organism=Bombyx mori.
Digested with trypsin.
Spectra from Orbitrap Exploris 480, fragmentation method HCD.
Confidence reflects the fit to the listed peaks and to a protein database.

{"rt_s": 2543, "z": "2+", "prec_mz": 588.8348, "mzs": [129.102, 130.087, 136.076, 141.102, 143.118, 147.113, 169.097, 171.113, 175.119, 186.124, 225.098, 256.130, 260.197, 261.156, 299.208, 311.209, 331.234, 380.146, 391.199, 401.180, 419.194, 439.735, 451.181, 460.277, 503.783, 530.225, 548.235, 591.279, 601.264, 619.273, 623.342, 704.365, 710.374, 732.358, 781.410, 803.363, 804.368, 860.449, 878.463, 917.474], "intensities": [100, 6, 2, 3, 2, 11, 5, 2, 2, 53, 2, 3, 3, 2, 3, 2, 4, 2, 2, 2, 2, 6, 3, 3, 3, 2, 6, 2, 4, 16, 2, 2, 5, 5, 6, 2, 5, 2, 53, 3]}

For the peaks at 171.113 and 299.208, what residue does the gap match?
The residue matching the gap of 128.095 is lysine (K), residue mass 128.095.

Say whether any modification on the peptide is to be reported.
No modification to report.

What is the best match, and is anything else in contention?
LGKPASYEAIK, probability 99%

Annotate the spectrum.
y1-H2O	129.102
y1-NH3	130.087
immonium Y	136.076
a2	143.118
y1	147.113
b2	171.113
int PAS	256.130
y2	260.197
b3	299.208
y3	331.234
int SYE	380.146
int PASY	419.194
y8^2	439.735
int ASYE	451.181
y4	460.277
y9^2	503.783
int PASYE	548.235
int PASYEA	619.273
y5	623.342
y6	710.374
y7	781.410
y8-H2O	860.449
y8	878.463
b9	917.474